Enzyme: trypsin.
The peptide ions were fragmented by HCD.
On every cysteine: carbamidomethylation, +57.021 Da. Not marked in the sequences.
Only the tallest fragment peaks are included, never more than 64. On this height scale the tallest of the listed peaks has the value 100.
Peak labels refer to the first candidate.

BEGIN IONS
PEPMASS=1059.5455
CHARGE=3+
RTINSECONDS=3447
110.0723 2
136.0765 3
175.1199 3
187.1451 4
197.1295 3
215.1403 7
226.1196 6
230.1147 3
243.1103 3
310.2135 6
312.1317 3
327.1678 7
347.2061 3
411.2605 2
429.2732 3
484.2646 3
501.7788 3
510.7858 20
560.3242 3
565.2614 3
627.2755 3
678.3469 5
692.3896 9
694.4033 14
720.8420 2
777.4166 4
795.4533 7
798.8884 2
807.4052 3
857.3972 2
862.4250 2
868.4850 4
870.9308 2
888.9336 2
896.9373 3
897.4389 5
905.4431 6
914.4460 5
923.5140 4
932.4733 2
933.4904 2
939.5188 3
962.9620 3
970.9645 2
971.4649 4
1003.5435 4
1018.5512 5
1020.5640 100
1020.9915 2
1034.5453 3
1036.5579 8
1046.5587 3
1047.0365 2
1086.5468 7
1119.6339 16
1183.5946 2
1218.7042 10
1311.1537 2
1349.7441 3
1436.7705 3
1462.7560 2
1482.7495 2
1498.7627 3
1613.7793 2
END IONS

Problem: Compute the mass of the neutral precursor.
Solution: Neutral mass: 3175.615 Da; formula: (m/z − 1.00728) × 3.

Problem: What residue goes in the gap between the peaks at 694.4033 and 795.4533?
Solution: For a gap of 101.0500, the match is threonine (T), with residue mass 101.0477.

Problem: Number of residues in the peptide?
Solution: 27 amino acid residues.

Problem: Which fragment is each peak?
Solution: Imm-H at 110.0723 | y1 at 175.1199 | a2 at 187.1451 | b2-H2O at 197.1295 | b2 at 215.1403 | internal PQ at 226.1196 | internal TQ at 230.1147 | internal NQ at 243.1103 | b3-H2O at 310.2135 | internal PQT at 327.1678 | y3 at 347.2061 | b4-H2O at 411.2605 | b4 at 429.2732 | y4 at 484.2646 | y9-H2O²⁺ at 501.7788 | y9²⁺ at 510.7858 | y10²⁺ at 560.3242 | y6 at 694.4033 | y7 at 795.4533 | b14-NH3²⁺ at 862.4250 | b14²⁺ at 870.9308 | b15-H2O²⁺ at 905.4431 | b15²⁺ at 914.4460 | y8 at 923.5140 | b16-H2O²⁺ at 970.9645 | b16-NH3²⁺ at 971.4649 | y9-NH3 at 1003.5435 | y9 at 1020.5640 | b17-NH3²⁺ at 1020.9915 | y10 at 1119.6339 | y11 at 1218.7042 | y12 at 1349.7441 | y13 at 1436.7705 | b12 at 1498.7627

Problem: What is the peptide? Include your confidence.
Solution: {"LTITQFM(ox)NHPWINQSMVVPQTPLHTAR": "90%", "LTITQFMNHPW(ox)INQSMVVPQTPLHTAR": "10%"}
Same sequence; the site is what is uncertain.

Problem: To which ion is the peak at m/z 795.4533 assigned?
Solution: m/z 795.4533 is y7: the last 7 residues (TPLHTAR), charge 1+.

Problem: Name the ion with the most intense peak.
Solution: For m/z 1020.5640, the assignment is y9: the last 9 residues (PQTPLHTAR), charge 1+.

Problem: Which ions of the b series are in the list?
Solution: b2, b4, b12, b14 and b15.

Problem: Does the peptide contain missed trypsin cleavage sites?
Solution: Zero.